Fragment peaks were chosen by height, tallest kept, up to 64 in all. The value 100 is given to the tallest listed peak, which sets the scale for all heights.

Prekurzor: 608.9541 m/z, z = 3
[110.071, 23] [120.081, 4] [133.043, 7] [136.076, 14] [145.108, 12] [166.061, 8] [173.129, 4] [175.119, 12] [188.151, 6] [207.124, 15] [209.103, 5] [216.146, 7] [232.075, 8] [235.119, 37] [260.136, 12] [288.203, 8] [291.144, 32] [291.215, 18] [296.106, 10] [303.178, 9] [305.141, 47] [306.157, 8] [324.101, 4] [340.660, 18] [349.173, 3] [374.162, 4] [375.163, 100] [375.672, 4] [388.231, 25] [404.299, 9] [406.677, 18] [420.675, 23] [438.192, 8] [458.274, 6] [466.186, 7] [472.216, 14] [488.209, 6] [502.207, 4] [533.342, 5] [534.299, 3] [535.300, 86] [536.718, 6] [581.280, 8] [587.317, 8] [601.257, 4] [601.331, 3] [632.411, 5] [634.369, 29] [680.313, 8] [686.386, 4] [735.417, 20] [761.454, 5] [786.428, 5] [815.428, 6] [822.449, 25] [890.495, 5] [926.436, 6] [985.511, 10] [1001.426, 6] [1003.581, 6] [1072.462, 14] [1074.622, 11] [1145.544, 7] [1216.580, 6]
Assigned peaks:
291.22 y1
388.23 y2
535.30 y3
634.37 y4
735.42 y5
822.45 y6
985.51 y7
1145.54 y8
1216.58 y9
260.14 b1
375.16 b2
472.22 b3
305.14 b4 2+
680.31 b5
340.66 b5 2+
420.68 b6 2+
502.21 b7 2+
536.72 b8-H2O 2+
207.12 internal-PH-CO
209.10 internal-HA
232.08 internal-AC[Carbamidomethyl]
235.12 internal-PH
296.11 internal-C[Carbamidomethyl]Y-CO
306.16 internal-PHA
324.10 internal-C[Carbamidomethyl]Y
466.19 internal-PHAC[Carbamidomethyl]
110.07 imm. H
120.08 imm. F
133.04 imm. C(cam)
136.08 imm. Y
145.11 cleaved tag
Peptide: [iTRAQ4plex]-DDPHAC[Carbamidomethyl]YSTVFD[Dehydrated]K[iTRAQ4plex] [highly likely, 90%]
Mods: an iTRAQ 4-plex tag on the N-terminus, carbamidomethylation on C6, dehydration on D12 and an iTRAQ 4-plex tag on K13
Molecular formula: C75[13C]6H117N19[15N]2O25S
Calculated mass: 1823.8392 Da
Error: +0.7 ppm
Bond coverage: 12 of 12
Source protein: Albumin (ALB, P02769)
Location: 387-399
Protein's organism: Bos taurus
Neutral mass: 1823.840 Da
Residues the ladder does not order: none

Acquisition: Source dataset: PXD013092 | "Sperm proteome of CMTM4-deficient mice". Biological source: Mus musculus. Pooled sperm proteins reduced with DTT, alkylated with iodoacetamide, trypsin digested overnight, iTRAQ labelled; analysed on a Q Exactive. Sample conditions: material: sperm; itraq mix: Cmtm4 knockout and wild type. Proteolysis was carried out with trypsin. Analysis was carried out on Q Exactive.